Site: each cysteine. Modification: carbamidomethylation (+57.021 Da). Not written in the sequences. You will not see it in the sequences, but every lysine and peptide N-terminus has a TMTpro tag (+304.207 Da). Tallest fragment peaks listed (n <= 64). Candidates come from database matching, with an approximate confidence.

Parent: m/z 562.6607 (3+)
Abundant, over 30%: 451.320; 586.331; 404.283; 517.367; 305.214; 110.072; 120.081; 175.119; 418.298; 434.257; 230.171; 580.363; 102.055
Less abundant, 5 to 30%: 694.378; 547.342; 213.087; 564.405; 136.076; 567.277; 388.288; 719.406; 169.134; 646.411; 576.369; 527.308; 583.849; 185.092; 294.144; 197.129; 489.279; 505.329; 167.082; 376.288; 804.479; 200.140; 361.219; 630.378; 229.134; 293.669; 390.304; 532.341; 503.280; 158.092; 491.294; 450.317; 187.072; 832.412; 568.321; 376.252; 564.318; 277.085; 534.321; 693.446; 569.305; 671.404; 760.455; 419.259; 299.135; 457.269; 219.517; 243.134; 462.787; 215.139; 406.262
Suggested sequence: IEM(+15.99)IGELEK
Estimated probability: 0.99
Theoretical neutral mass: 1684.9567 Da; Precursor error: +2.1 ppm; Share of listed intensity explained: 28%; Bonds covered: 6 of 8; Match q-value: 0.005; Order not fixed by the main ion series: I4-E6
Assigned peaks:
- 451.320: y1+
- 580.363: y2+
- 693.446: y3+
- 418.298: b1+
- 547.342: b2+
- 694.378: b3+
- 804.479: y4-H2O+
- 630.378: b3-CH4SO+
- 390.304: a1+
- 102.055: Imm-E
- 305.214: cleaved tag

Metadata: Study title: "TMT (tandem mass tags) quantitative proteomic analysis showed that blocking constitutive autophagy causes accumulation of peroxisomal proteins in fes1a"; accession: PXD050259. Source organism: Arabidopsis thaliana. The sample: material: seedlings; medium: MS solid medium. Peptides were generated by digestion with trypsin. The mass spectrometer used was Q Exactive HF, with HCD as the fragmentation method.